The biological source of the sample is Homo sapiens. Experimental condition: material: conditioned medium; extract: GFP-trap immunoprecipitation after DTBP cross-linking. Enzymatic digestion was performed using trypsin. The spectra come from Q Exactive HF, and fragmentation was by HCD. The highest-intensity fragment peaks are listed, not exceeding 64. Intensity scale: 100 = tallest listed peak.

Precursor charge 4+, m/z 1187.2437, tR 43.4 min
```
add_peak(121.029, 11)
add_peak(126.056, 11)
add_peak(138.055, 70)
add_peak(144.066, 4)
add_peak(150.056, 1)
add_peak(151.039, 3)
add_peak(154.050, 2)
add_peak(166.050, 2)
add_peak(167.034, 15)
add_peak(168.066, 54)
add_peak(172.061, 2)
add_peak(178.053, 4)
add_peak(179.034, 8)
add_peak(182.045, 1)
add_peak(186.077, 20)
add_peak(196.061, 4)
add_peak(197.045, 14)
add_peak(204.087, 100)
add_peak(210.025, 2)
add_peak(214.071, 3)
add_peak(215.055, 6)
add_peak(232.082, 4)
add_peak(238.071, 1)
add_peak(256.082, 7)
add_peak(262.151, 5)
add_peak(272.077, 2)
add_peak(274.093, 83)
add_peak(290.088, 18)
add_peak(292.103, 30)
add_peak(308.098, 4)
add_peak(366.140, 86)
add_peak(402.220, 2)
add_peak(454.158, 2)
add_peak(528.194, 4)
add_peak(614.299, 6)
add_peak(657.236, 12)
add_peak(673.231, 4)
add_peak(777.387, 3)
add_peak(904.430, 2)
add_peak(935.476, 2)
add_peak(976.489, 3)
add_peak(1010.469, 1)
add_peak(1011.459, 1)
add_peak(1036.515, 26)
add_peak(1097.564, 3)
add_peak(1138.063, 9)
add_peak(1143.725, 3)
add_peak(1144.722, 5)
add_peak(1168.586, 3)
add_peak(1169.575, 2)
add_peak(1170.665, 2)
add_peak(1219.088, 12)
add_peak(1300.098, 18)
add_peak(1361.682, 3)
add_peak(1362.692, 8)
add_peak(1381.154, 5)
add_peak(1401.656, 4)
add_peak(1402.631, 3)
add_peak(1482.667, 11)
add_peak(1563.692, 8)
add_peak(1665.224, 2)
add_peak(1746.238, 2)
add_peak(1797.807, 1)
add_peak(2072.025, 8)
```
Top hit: KLC[+57.0215]PDC[+57.0215]PLLAPLN[+2876.9950]DSR (probable, 90%)
Elemental formula: C188H309N31O105S2
Theoretical neutral mass: 4744.9234 Da
Matched intensity: 77%
Bond coverage: 5 of 15
Source protein: Alpha-2-HS-glycoprotein (AHSG, P12763)
Protein's organism: Bos taurus
Precursor neutral mass: 4744.946 Da
Ions assigned:
ion	m/z
oxonium HexNAc	204.087
oxonium HexHexNAc	366.140
oxonium NeuAc-H2O	274.093
oxonium HexNAc fragment	138.055
oxonium HexNAc-2H2O	168.066
oxonium NeuAc	292.103
Y1 2+	1036.515
oxonium HexNAc-H2O	186.077
Y4 2+	1300.098
oxonium NeuGc-H2O	290.088
Y3 2+	1219.088
oxonium HexHexNAcNeuAc	657.236
Y2 2+	1138.063
Y1	2072.025
b5	614.299
y2	262.151
Y5 2+	1381.154
oxonium HexNAc fragment	144.066
oxonium NeuGc	308.098
oxonium Hex2HexNAc	528.194
b10	1168.586
b12-NH3	1361.682
b9	1097.564
b3	402.220